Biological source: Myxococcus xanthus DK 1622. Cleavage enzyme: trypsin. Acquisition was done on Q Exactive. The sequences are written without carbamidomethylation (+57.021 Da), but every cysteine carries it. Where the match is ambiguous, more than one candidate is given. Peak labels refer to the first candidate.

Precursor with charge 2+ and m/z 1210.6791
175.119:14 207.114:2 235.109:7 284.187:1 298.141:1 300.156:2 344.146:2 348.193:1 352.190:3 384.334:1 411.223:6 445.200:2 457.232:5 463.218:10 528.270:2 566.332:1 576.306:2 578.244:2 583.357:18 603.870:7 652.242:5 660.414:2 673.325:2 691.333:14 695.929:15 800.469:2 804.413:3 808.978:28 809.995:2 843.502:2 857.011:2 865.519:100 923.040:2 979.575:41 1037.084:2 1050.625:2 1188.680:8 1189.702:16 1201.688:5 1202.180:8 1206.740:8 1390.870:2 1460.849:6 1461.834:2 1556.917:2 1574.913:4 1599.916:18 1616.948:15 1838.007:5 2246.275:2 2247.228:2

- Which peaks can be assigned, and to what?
  - 175.119: y1+
- 207.114: a2+
- 235.109: b2+
- 298.141: internal PEA
- 300.156: internal ALD
- 344.146: internal DLD
- 348.193: b3+
- 411.223: internal IPEA
- 457.232: internal LDLD
- 463.218: b4+
- 566.332: y5-NH3+
- 576.306: b5+
- 583.357: y5+
- 603.870: y11++
- 660.414: y12++
- 673.325: b6-H2O+
- 691.333: b6+
- 695.929: y13++
- 800.469: y15-NH3++
- 804.413: b7+
- 808.978: y15++
- 857.011: y16-NH3++
- 865.519: y16++
- 923.040: y17++
- 979.575: y18++
- 1037.084: y19++
- 1189.702: y11-NH3+
- 1201.688: p-H2O++
- 1202.180: p-NH3++
- 1206.740: y11+
- 1390.870: y13+
- 1599.916: y15-NH3+
- 1616.948: y15+
- 1838.007: b17+
- 2246.275: b21+

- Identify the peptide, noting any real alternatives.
  YALDLDIPEALPTVVARPPTLR
Estimated probability: 0.99
Other possibilities: n/a

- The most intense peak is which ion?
  Assignment for m/z 865.519: y16++, i.e. the last 16 residues (IPEALPTVVARPPTLR), charge 2+.

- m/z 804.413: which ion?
  m/z 804.413 represents b7+, namely the first 7 residues (YALDLDI), charge 1+.

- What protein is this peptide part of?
  Xanthine dehydrogenase family protein molybdopterin-binding subunit (HNV28_02390, A0A7Y4MPC0), residues 219 to 240.

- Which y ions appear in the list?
  y1, y5, y11, y12, y13, y15, y16, y17, y18 and y19.